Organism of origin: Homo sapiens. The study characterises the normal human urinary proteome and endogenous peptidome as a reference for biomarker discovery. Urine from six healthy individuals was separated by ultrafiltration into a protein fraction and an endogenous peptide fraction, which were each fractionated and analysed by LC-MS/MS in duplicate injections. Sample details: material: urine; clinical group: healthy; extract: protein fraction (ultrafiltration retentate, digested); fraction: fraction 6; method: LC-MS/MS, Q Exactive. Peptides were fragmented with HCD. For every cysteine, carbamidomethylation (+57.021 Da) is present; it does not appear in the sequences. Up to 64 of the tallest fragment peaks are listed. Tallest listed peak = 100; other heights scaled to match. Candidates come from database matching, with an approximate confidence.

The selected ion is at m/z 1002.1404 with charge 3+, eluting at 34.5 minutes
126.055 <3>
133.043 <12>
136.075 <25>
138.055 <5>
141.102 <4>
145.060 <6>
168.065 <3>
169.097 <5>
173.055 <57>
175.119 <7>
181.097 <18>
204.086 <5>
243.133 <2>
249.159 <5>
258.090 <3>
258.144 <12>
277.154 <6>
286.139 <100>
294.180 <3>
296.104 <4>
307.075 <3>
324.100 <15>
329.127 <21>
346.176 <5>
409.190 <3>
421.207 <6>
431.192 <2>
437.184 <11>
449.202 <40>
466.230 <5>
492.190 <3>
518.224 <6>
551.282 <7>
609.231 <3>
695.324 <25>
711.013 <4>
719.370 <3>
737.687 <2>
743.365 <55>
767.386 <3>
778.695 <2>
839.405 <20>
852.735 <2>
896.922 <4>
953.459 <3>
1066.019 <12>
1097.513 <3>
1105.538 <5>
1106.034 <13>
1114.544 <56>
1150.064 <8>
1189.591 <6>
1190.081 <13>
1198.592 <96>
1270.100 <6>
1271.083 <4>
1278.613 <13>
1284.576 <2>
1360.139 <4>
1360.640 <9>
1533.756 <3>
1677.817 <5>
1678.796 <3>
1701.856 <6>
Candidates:
* [Carbamyl]-EIYCPAPPQIDNGIIQGERDHYGYR	0.99
Formula: C131H194N38O42S
Theoretical neutral mass: 3003.3934 Da
Precursor error: +2.0 ppm
Intensity explained: 82%
From protein: Complement decay-accelerating factor (CD55, P08174)
Position in protein: 222-246
Measured neutral mass: 3003.399 Da
Stretches of unproven order: P8-Q9, N12-D20, H21-Y24
Explained peaks: [(133.043, "immonium C(cam)"), (136.075, "immonium Y"), (141.102, "int(PA-CO)"), (145.060, "a1"), (169.097, "int(PA)"), (173.055, "b1"), (175.119, "y1"), (249.159, "int(IY-CO)"), (258.090, "int(CP)"), (258.144, "a2"), (277.154, "int(IY)"), (286.139, "b2"), (296.104, "int(YC-CO)"), (324.100, "int(YC)"), (329.127, "int(CPA)"), (409.190, "int(RDH)"), (421.207, "a3"), (431.192, "b3-H2O"), (437.184, "int(IYC)"), (449.202, "b3"), (492.190, "int(YCPA)"), (551.282, "int(PPQID)"), (609.231, "b4"), (695.324, "y5"), (839.405, "y14(2+)"), (852.735, "y22(3+)"), (896.922, "y15(2+)"), (953.459, "y16(2+)"), (1066.019, "y18(2+)"), (1105.538, "y19-H2O(2+)"), (1106.034, "y19-NH3(2+)"), (1114.544, "y19(2+)"), (1150.064, "y20(2+)"), (1189.591, "y21-H2O(2+)"), (1190.081, "y21-NH3(2+)"), (1198.592, "y21(2+)"), (1270.100, "y22-NH3(2+)"), (1278.613, "y22(2+)"), (1360.139, "y23(2+)"), (1360.640, "y23(2+)+i"), (1677.817, "y14")]